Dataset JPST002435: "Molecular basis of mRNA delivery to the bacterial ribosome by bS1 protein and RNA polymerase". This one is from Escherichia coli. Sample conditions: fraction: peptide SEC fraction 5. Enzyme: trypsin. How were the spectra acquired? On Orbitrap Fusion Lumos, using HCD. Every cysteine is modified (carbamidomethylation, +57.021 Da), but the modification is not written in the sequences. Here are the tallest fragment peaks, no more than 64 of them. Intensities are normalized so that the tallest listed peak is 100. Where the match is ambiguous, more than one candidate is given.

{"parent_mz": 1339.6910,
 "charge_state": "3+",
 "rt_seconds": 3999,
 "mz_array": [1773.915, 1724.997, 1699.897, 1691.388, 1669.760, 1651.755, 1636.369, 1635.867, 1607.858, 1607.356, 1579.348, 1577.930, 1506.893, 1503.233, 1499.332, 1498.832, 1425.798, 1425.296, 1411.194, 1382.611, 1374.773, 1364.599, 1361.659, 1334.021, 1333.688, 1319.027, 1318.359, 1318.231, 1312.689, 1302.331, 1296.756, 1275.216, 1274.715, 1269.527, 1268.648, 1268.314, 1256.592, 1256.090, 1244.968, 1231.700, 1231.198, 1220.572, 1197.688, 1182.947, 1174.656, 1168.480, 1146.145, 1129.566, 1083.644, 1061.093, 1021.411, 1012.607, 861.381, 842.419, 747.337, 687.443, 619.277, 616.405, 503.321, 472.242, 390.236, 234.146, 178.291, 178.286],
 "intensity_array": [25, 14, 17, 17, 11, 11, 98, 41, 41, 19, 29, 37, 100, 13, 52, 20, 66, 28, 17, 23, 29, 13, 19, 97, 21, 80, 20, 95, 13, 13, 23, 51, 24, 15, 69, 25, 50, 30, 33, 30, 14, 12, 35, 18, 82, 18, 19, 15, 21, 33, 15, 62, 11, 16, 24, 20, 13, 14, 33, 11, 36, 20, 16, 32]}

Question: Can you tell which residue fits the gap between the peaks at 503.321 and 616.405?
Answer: Difference 113.084, in line with leucine or isoleucine (L/I) (residue mass 113.084).

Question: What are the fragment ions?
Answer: 234.146 (y2+), 390.236 (y4+), 503.321 (y5+), 616.405 (y6+), 687.443 (y7+), 1012.607 (y10+), 1083.644 (y11+), 1197.688 (y12+), 1296.756 (y13+), 1506.893 (y15+), 1577.930 (y16+), 1724.997 (y17+), 1061.093 (y21++), 1146.145 (y23++), 1174.656 (y24++), 1231.198 (y25++), 1274.715 (y26++), 1318.231 (y27++), 1374.773 (y28++), 1425.296 (y29++), 1498.832 (y30++), 1607.356 (y32++), 1635.867 (y33++), 1699.897 (y34++), 1268.314 (y38+++), 472.242 (b5+), 619.277 (b6+), 747.337 (b7+), 861.381 (b9+), 1021.411 (b10+), 1168.480 (b11+), 1269.527 (b12+), 1382.611 (b13+), 1669.760 (b16+), 1220.572 (b24++), 1256.090 (b25++), 1503.233 (b30++), 1691.388 (y34-NH3++), 1364.599 (b13-H2O+), 1651.755 (b16-H2O+), 1318.359 (precursor-CH4SO+++), 1333.688 (precursor-H2O+++), 1334.021 (precursor-NH3+++), 1231.700 (y25++ 13C), 1256.592 (b25++ 13C), 1268.648 (y38+++ 13C), 1275.216 (y26++ 13C), 1425.798 (y29++ 13C), 1499.332 (y30++ 13C), 1607.858 (y32++ 13C), 1636.369 (y33++ 13C)

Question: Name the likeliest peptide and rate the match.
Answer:
* LTAGEM(ox)QGGCFTISSIGGLGTTHFAPIVNAPEVAILGVSK, probability 99%